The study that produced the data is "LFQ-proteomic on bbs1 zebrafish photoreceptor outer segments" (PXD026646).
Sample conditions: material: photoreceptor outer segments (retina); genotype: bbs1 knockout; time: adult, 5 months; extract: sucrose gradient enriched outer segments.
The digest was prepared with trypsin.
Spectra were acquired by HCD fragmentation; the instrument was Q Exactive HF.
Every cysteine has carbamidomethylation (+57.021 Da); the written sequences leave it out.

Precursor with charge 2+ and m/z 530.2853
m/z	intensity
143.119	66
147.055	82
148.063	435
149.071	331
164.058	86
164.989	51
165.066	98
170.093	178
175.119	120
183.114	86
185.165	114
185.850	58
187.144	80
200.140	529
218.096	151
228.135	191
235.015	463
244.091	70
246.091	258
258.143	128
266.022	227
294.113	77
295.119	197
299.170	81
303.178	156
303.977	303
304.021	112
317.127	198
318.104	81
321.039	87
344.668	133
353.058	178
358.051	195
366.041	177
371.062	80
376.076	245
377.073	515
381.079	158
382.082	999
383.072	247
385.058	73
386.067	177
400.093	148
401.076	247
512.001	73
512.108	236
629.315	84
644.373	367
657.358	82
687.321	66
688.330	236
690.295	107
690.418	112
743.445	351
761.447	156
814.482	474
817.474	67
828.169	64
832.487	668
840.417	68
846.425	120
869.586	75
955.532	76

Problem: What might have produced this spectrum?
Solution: NMAVLVEQR
Posterior probability: 0.99
Other possibilities: -

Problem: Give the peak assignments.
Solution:
- y1, 175.119
- a2, 218.096
- b2, 246.091
- y2, 303.178
- b3, 317.127
- y5, 644.373
- y6, 743.445
- y7, 814.482